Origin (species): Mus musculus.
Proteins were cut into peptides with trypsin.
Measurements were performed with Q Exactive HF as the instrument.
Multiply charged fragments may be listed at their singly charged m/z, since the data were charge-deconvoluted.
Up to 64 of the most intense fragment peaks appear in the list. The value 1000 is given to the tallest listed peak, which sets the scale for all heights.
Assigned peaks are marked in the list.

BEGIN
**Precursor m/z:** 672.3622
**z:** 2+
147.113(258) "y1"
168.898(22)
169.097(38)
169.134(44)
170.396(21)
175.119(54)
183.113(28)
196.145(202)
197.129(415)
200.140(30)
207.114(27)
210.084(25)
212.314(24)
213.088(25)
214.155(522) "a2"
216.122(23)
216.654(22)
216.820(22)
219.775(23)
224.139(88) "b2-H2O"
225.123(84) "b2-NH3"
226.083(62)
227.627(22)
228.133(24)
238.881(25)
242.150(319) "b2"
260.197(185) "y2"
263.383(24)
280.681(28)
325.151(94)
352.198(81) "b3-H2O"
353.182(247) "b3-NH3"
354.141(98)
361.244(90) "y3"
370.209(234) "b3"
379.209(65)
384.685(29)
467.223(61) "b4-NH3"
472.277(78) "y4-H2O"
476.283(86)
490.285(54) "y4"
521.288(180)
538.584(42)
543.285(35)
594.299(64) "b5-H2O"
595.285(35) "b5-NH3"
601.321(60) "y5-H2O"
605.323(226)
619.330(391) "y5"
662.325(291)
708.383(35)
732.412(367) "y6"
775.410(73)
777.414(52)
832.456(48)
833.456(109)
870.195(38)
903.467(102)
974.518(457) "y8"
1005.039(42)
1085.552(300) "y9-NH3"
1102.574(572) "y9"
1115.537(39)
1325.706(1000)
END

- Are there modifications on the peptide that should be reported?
  Nope.

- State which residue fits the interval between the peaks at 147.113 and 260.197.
  That is a gap of 113.084, so it matches leucine or isoleucine (L/I) (residue mass 113.084).

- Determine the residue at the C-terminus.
  K (lysine).

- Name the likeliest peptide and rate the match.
    QIQNQLEETLK | 99%

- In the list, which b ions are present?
  b2 and b3.

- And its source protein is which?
  BAR/IMD domain-containing adapter protein 2 (Baiap2, Q8BKX1), residues 85 to 95.